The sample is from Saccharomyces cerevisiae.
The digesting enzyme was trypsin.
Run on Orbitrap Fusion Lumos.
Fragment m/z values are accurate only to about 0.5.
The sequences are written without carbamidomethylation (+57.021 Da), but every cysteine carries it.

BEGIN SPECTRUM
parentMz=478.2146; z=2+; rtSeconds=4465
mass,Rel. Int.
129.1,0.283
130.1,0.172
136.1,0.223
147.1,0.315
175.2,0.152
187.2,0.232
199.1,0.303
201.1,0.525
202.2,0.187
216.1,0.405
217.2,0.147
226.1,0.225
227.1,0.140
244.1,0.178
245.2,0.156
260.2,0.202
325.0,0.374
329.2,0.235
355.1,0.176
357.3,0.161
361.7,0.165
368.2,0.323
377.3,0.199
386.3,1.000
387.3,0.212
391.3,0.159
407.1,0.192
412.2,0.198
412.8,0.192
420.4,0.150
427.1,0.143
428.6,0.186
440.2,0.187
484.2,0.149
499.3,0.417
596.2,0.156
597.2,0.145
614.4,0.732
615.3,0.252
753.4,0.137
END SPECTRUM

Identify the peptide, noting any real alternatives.
NEDLGS(+79.97)LK - very high

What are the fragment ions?
129.1 y1-H2O
147.1 y1
216.1 a2
226.1 b2-H2O
244.1 b2
260.2 y2
329.2 y3-H3PO4
386.3 y4-H3PO4
387.3 y4-H3PO4+i
427.1 y3
484.2 y4
499.3 y5-H3PO4
614.4 y6-H3PO4
615.3 y6-H3PO4+i